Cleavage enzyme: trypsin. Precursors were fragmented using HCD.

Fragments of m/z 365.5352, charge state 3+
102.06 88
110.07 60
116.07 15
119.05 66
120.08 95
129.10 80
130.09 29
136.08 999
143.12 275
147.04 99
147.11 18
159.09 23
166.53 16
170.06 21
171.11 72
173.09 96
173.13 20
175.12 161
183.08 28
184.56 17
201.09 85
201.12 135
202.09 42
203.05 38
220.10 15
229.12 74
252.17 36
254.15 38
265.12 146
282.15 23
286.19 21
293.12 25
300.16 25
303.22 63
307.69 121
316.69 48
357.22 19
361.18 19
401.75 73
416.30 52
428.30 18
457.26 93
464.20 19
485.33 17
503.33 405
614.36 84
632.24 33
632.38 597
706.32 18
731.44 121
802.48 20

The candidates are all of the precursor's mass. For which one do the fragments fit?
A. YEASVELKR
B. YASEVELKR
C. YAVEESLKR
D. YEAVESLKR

Candidate D: YEAVESLKR.

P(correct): 0.99
What each peak is: {"175.12": "y1", "303.22": "y2", "416.30": "y3", "503.33": "y4", "252.17": "y4^2+", "632.38": "y5", "316.69": "y5^2+", "731.44": "y6", "802.48": "y7", "401.75": "y7^2+", "293.12": "b2", "286.19": "y2-17", "614.36": "y5-18", "307.69": "y5-18^2+", "357.22": "y6-18^2+", "457.26": "y8-18^2+", "265.12": "a2", "143.12": "AV-28 internal", "171.11": "AV internal", "173.09": "EA-28 internal", "173.13": "SL-28 internal", "183.08": "EA-18 internal", "201.09": "EA internal", "201.12": "SL internal", "229.12": "VE internal", "300.16": "EAV internal", "102.06": "immonium E", "136.08": "immonium Y"}